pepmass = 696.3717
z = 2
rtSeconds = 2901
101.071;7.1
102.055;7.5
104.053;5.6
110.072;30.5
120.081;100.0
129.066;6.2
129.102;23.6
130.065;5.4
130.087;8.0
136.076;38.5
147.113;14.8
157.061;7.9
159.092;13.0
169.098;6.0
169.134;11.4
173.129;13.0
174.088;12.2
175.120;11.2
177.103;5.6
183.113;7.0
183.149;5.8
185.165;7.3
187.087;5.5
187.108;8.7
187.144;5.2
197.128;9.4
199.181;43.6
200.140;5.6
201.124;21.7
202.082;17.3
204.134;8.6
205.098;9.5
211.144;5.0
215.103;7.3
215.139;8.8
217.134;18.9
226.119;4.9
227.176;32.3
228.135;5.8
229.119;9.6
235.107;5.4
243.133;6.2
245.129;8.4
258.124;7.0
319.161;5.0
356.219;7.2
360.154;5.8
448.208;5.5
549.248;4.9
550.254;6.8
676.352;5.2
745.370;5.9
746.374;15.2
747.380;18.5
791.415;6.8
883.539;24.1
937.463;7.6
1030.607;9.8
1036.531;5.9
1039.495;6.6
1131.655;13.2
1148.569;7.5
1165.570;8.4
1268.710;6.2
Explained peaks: 102.055: immonium E; 120.081: immonium F; 129.102: y(1)-H2O; 130.087: y(1)-NH3; 147.113: y(1); 199.181: a(2); 227.176: b(2); 356.219: b(3); 676.352: y(6); 937.463: y(8); 1036.531: y(9); 1165.570: y(10)
Sequence: IIEVNFDVDTVK
Confidence in the match: favoured

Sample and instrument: Sample organism: Saccharomyces cerevisiae. Conditions of this sample: material: affinity-purified protein complexes from cell lysate; medium: YPD rich medium; time: grown to OD600 1.0; extract: anti-FLAG or IgG bead affinity purification, on-bead trypsin digest. Digest: trypsin. Which instrument and fragmentation? Q Exactive HF and HCD.